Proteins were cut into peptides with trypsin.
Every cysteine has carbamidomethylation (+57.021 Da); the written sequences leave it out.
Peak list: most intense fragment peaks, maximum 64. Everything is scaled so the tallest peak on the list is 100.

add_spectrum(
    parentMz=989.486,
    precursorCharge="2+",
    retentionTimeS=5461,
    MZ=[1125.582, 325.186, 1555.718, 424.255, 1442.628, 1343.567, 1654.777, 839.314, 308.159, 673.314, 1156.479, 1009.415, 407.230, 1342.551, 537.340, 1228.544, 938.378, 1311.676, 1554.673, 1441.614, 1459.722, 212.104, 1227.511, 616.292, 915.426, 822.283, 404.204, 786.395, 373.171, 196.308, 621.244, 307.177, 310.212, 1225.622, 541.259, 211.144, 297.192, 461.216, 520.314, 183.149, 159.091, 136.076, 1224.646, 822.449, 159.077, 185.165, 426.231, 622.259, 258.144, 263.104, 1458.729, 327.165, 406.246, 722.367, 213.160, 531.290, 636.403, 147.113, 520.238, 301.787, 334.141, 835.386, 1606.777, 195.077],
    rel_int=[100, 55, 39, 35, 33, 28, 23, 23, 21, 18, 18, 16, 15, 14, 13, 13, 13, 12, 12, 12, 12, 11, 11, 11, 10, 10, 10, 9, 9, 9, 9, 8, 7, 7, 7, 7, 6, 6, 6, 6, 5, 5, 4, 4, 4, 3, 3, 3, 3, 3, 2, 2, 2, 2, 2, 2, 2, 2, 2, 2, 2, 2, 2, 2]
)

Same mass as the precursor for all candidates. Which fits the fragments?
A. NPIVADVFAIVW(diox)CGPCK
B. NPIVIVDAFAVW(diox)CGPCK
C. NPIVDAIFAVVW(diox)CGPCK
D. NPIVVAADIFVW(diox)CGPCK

Answer B: NPIVIVDAFAVW(diox)CGPCK.

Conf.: good
Peak identities:
b3: 325.186
b4: 424.255
b15-17: 1654.777
y6: 839.314
b3-17: 308.159
y9: 1156.479
y8: 1009.415
b4-17: 407.230
y11: 1342.551
b5: 537.340
y7: 938.378
y12: 1441.614
b2: 212.104
y10: 1227.511
y6-17: 822.283
y3: 404.204
y5: 621.244
b3-18: 307.177
internal PIV: 310.212
internal PI: 211.144
a3: 297.192
y4: 461.216
b5-17: 520.314
internal PI-28: 183.149
W immonium: 159.091
internal IV-28: 185.165
b4-18: 406.246
internal IV: 213.160
b6: 636.403
y1: 147.113
b2-17: 195.077